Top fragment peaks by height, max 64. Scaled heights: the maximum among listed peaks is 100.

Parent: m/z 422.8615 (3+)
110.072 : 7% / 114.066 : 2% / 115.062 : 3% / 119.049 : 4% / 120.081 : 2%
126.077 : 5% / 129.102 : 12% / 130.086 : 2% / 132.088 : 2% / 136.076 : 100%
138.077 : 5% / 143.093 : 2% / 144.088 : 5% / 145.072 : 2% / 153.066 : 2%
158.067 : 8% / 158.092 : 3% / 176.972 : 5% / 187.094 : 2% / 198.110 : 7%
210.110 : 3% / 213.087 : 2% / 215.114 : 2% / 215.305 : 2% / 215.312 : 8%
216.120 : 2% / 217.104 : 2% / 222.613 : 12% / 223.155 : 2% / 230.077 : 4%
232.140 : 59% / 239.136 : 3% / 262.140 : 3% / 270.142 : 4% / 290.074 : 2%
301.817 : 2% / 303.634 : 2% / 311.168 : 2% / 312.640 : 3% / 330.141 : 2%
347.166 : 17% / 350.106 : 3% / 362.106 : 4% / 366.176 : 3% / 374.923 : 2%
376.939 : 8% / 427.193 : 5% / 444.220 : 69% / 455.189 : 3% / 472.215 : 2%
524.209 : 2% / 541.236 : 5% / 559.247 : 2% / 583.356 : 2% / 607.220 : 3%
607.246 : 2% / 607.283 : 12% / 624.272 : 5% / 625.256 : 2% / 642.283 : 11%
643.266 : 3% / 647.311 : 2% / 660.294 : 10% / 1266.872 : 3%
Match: KNDNSTYPDGR
Estimated confidence: confident, 99%
Mods: none | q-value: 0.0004 | Precursor neutral mass: 1265.563 Da | Order not shown by the fragments: K1-N4, G10-R11
Peak identities: 136.076: immonium Y, 158.092: y1-NH3, 213.087: internal PD, 215.114: y2-NH3, 222.613: y4^2+, 230.077: internal ND, 232.140: y2, 330.141: y3-NH3, 347.166: y3, 427.193: y4-NH3, 444.220: y4, 455.189: b4-NH3, 472.215: b4, 541.236: b5-H2O, 559.247: b5, 607.283: y5, 642.283: b6-H2O, 643.266: b6-NH3, 660.294: b6

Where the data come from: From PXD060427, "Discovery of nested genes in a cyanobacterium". The analysed material came from Synechocystis sp. PCC 6803. The sample: strain: PCC 6803 wild type; material: cells; genotype: wild type carrying rhamnose-inducible FLAG-tagged protein plasmid; medium: CD medium, high-density cultivation; time: 24 h after rhamnose induction; extract: anti-FLAG co-immunoprecipitation eluate. The proteins underwent trypsin digestion. Instrument: Q Exactive HF. Where isotope peaks gave a fragment's charge, it was converted to its singly charged m/z.